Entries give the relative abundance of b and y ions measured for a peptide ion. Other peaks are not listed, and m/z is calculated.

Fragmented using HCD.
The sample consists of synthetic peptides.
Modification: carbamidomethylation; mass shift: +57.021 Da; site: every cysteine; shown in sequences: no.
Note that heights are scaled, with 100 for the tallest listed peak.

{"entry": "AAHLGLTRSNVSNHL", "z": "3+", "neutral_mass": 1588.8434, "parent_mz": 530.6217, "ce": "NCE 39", "x": [132.102,143.081,269.161,280.140,383.204,393.224,450.246,470.236,511.281,514.268,560.815,563.330,569.304,570.810,599.320,604.331,655.862,661.352,683.347,724.392,770.379,1021.554,1027.528,1197.633,1207.654,1310.718,1321.697], "int": [5.8,5.0,39.2,100.0,4.0,9.0,4.4,4.9,17.4,2.2,3.1,2.0,3.1,1.5,26.3,4.6,14.2,4.1,0.9,0.9,2.1,1.8,1.5,2.9,1.1,1.2,1.5], "label": ["y1","b2","y2","b3","y3","b4","b5","y4","b10(2+)","y9(2+)","b11(2+)","b6","y5","y10(2+)","y11(2+)","b12(2+)","y12(2+)","b13(2+)","y6","y13(2+)","y7","b10","y9","y11","b12","y12","b13"]}

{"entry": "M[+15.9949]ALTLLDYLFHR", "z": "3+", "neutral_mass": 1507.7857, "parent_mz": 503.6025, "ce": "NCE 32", "x": [175.119,219.080,286.669,312.178,332.164,368.200,425.714,433.212,459.246,482.256,538.798,572.330,589.322,735.394,850.421,963.505], "int": [27.2,21.5,8.3,25.5,15.1,6.8,10.7,6.4,100.0,6.0,7.4,50.0,13.3,36.5,65.0,36.5], "label": ["y1","b2","y4(2+)","y2","b3","y5(2+)","y6(2+)","b4","y3","y7(2+)","y8(2+)","y4","y9(2+)","y5","y6","y7"]}

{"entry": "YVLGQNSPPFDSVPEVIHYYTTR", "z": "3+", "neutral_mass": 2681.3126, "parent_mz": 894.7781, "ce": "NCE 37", "x": [175.119,263.139,276.167,376.223,377.214,420.704,433.245,477.246,526.780,540.278,561.303,591.301,639.828,675.346,703.341,762.378,840.400,863.925,912.452,953.484,956.484,960.978,1052.552,1103.552,1181.595,1278.648,1305.611,1377.716,1464.748,1579.775,1726.844,1823.896,1920.949], "int": [9.8,41.1,4.1,4.0,6.5,11.1,2.0,2.0,2.3,16.7,3.0,2.6,14.7,1.5,25.6,3.7,32.3,1.1,3.9,16.5,0.8,19.9,9.9,1.0,6.3,100.0,1.0,5.9,9.7,4.4,2.9,4.8,1.3], "label": ["y1","b2","y2","b3","y3","y6(2+)","b4","y7(2+)","y8(2+)","y4","b5","y9(2+)","y10(2+)","b6","y5","b7","y6","y14(2+)","y15(2+)","y7","b9","y16(2+)","y8","b10","y9","y10","b12","y11","y12","y13","y14","y15","y16"]}

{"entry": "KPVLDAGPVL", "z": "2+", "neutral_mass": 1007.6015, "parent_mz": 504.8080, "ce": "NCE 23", "x": [132.102,226.155,231.170,325.223,328.223,341.200,385.245,389.727,438.307,439.261,456.282,553.334,571.309,624.372,681.393,684.393,778.446,783.461,877.514], "int": [45.3,3.5,2.3,4.7,9.3,5.3,4.0,87.5,8.5,42.5,2.2,5.1,4.7,7.3,99.0,2.9,2.4,1.3,100.0], "label": ["y1","b2","y2","b3","y3","b7(2+)","y4","b8(2+)","b4","b9(2+)","y5","b5","y6","b6","b7","y7","b8","y8","b9"]}

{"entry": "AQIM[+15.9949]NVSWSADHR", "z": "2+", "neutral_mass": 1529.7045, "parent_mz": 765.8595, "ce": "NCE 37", "x": [175.119,200.103,312.178,313.187,460.222,498.242,585.274,771.353,858.385,957.454,1071.497], "int": [23.1,53.9,100.0,16.5,5.7,5.5,14.7,12.7,45.8,8.2,18.2], "label": ["y1","b2","y2","b3","b4","y4","y5","y6","y7","y8","y9"]}

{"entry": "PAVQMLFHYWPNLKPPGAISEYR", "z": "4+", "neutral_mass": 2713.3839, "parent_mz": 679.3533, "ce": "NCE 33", "x": [169.097,175.119,268.166,338.182,396.224,446.730,462.742,495.256,527.265,544.273,554.257,559.304,608.320,615.846,637.313,640.349,643.332,667.341,721.394,738.378,742.861,787.417,795.400,814.433,849.439,892.452,924.476,989.505,1087.539,1117.600,1273.619], "int": [31.8,5.3,14.3,15.2,5.1,16.7,20.2,100.0,5.1,5.9,4.4,7.3,4.4,3.0,6.9,7.6,4.5,3.8,12.2,5.0,10.4,8.2,18.9,9.1,6.2,29.6,8.9,59.8,7.7,5.1,4.3], "label": ["b2","y1","b3","y2","b4","y8(2+)","b8(2+)","y9(2+)","b5","b9(2+)","y4","y10(2+)","b15(3+)","y11(2+)","b10(2+)","b6","y16(3+)","y5","y13(2+)","y6","b12(2+)","b7","y7","y14(2+)","y21(3+)","y8","b8","y9","b9","y10","b10"]}